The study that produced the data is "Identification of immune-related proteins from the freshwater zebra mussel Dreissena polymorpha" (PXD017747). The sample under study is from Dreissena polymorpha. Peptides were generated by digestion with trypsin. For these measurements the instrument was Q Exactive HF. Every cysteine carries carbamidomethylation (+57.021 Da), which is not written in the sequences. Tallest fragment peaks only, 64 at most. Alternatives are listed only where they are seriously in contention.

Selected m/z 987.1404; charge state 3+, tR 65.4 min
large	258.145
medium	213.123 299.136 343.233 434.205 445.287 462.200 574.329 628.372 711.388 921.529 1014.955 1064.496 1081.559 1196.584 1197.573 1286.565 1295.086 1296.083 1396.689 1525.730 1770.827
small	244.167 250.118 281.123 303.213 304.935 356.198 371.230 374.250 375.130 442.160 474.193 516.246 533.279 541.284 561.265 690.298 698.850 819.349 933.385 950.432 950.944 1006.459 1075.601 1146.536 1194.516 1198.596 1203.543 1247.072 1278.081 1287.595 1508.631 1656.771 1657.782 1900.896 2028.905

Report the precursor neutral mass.
Subtract 1.00728 from the m/z and multiply the result by 3: 2958.399 Da.

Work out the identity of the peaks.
{"y2": 303.213, "y3": 374.250, "y4": 445.287, "y5": 574.329, "y6": 711.388, "y6(2+)": 356.198, "y8": 921.529, "y9": 1081.559, "y9(2+)": 541.284, "y10": 1196.584, "y12": 1396.689, "y12(2+)": 698.850, "y13": 1525.730, "y14": 1656.771, "y15": 1770.827, "y16(2+)": 950.432, "y17": 2028.905, "y17(2+)": 1014.955, "y18(2+)": 1064.496, "y22(2+)": 1295.086, "b3": 258.145, "b4": 371.230, "y17-17(2+)": 1006.459, "y20-17(2+)": 1194.516, "a4": 343.233, "internal PSN-18": 281.123, "internal PSN": 299.136, "internal ENM": 375.130, "internal PSNY": 462.200, "internal PSNYV": 561.265, "y14 iso1": 1657.782}

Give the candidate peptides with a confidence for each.
SGLIPSNYVEENMETVDCPLHEAAKR (0.99)